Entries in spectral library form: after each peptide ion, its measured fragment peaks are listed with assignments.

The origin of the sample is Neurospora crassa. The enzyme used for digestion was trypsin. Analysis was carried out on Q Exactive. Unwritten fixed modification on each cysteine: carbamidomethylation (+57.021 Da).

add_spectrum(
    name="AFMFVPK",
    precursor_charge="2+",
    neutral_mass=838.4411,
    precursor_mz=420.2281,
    masses=[104.0530, 110.0720, 115.0870, 116.0710, 120.0810, 129.1030, 130.0660, 130.0870, 136.0760, 147.1130, 149.0240, 158.0930, 159.0920, 169.1340, 173.1290, 175.1200, 183.1490, 184.0740, 191.1180, 197.1290, 199.1810, 203.1190, 219.1140, 219.1490, 226.1550, 232.1660, 244.1660, 251.1220, 255.1460, 272.1740, 279.1170, 343.2350, 426.1860, 459.2560, 490.3040, 528.2800, 529.3490, 612.3470, 621.3470, 725.4530],
    heights=[6, 10, 3, 3, 100, 21, 4, 7, 6, 16, 3, 2, 4, 9, 4, 17, 3, 3, 42, 4, 3, 5, 9, 3, 12, 2, 61, 18, 3, 2, 16, 5, 3, 4, 3, 2, 2, 4, 5, 5],
    annotation=["Imm-M", "", "", "", "Imm-F", "y1-H2O+", "", "y1-NH3+", "", "y1+", "", "", "", "int VP-CO", "", "", "", "", "a2+", "int VP", "", "", "b2+", "", "y2-H2O+", "", "y2+", "int FM-CO", "", "", "int FM", "y3+", "int FMF", "", "y4+", "", "", "", "y5+", ""]
)
Confidence: 0.99